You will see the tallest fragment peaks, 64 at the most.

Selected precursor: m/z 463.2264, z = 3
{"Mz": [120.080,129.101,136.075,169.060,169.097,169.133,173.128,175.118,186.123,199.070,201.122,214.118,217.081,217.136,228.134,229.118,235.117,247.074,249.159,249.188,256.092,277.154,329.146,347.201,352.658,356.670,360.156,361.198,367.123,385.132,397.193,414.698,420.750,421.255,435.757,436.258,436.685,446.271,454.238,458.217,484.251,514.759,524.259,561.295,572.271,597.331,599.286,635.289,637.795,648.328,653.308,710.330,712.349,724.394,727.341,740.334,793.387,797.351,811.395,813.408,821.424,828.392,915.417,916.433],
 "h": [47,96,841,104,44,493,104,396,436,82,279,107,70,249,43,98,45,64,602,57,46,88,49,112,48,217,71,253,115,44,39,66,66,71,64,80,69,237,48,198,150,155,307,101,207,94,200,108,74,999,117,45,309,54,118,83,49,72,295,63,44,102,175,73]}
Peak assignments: 175.118 [y(1)]; 217.136 [a(2)]; 572.271 [y(10)^2]; 599.286 [y(5)]; 458.217 [y(8)^2]; 915.417 [y(8)]; 514.759 [y(9)^2]; 727.341 [y(6)]; 347.201 [y(3)]; 828.392 [y(7)]; 637.795 [y(11)^2]; 360.156 [b(3)]; 414.698 [y(7)^2]; 710.330 [y(6)-17]
Rank 1: LMDLSTQHDATR
Match probability: 0.99
Modifications: none
Precursor error: +0.9 ppm
Share of listed intensity explained: 21%
Taxon: Caenorhabditis elegans
Measured neutral mass: 1386.657 Da
Residues whose order the peaks leave open: H8-D9, A10-T11

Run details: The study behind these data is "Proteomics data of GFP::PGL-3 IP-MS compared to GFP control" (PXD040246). The biological material was derived from Caenorhabditis elegans. Recorded for this sample: material: embryos; treatment: heat stress (26 °C); extract: GFP-Trap immunoprecipitation. Proteolytic enzyme: trypsin. Acquisition details: instrument Orbitrap Exploris 480, fragmentation HCD.